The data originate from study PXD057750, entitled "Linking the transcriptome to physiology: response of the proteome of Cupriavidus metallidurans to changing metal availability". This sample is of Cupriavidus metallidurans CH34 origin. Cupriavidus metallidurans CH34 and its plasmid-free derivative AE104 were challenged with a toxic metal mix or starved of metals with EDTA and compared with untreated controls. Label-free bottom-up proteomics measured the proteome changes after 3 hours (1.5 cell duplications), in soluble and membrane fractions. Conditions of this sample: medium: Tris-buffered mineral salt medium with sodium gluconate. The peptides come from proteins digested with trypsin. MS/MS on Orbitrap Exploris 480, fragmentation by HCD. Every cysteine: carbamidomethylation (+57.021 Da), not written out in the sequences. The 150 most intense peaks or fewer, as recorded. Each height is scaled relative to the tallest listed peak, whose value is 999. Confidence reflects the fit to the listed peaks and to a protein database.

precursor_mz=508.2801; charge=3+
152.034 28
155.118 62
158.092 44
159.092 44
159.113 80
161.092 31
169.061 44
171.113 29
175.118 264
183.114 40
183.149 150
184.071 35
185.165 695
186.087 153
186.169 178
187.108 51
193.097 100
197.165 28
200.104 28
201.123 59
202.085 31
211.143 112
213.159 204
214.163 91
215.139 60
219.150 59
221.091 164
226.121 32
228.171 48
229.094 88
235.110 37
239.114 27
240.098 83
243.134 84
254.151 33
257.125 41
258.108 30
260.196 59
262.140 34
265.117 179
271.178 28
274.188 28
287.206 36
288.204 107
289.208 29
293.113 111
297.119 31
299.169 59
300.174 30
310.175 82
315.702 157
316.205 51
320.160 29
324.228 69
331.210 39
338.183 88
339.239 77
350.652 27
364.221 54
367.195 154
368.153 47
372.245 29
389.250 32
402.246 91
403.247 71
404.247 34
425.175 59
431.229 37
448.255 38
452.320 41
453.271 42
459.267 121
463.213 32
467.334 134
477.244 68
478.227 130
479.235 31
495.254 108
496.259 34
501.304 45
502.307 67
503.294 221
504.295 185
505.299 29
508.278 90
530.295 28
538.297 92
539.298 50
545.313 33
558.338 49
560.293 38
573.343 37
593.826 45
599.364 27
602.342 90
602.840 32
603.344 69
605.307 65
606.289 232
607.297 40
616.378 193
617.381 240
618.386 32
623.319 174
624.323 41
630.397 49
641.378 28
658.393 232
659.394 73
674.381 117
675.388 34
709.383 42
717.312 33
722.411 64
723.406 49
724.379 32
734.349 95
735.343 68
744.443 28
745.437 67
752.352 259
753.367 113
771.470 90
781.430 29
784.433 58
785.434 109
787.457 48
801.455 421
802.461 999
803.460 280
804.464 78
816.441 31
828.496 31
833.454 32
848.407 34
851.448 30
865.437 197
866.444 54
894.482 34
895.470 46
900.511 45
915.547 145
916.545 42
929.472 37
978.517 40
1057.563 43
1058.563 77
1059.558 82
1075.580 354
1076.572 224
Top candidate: YGVKPILEQQGYK (prob. 0.99)
Mods: none
Chemical formula: C71H111N17O20
Precursor mass error: -0.4 ppm
Explained intensity: 29%
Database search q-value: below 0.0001
Protein match: Lipoprotein (Rmet_4988, Q1LDC6)
Location: 47-59
Measured neutral mass: 1521.818 Da
Fragment ions:
  310.175 y2 +YK
  367.195 y3 +G
  495.254 y4 +Q
  623.319 y5 +Q
  752.352 y6 +E
  865.437 y7 +L
  978.517 y8 +I
  1075.580 y9 +P
  538.297 y9++
  602.342 y10++ +K
  221.091 b2 +YG
  320.160 b3 +V
  448.255 b4 +K
  545.313 b5 +P
  658.393 b6 +I
  771.470 b7 +L
  900.511 b8 +E
  477.244 y4-H2O
  478.227 y4-NH3
  606.289 y5-NH3
  734.349 y6-H2O
  735.343 y6-NH3
  848.407 y7-NH3
  1057.563 y9-H2O
  1058.563 y9-NH3
  593.826 y10-NH3++
  431.229 b4-NH3
  193.097 a2
  630.397 a6
  508.278 parent+++
  324.228 int(PIL)
  339.239 int(KPI)
  452.320 int(KPIL)
  453.271 int(PILE)
  709.383 int(PILEQQ)
  479.235 y4-NH3 iso1
  496.259 y4 iso1
  602.840 y10++ iso1
  607.297 y5-NH3 iso1
  624.323 y5 iso1
  659.394 b6 iso1
  866.444 y7 iso1
  1059.558 y9-NH3 iso1
Likely interfering peptide: VLGQLTGAVR/2 at m/z 507.31, with y1 175.118, b2 213.159, y2 274.188, y4 402.246, y5 503.294, y6 616.378, y8 801.455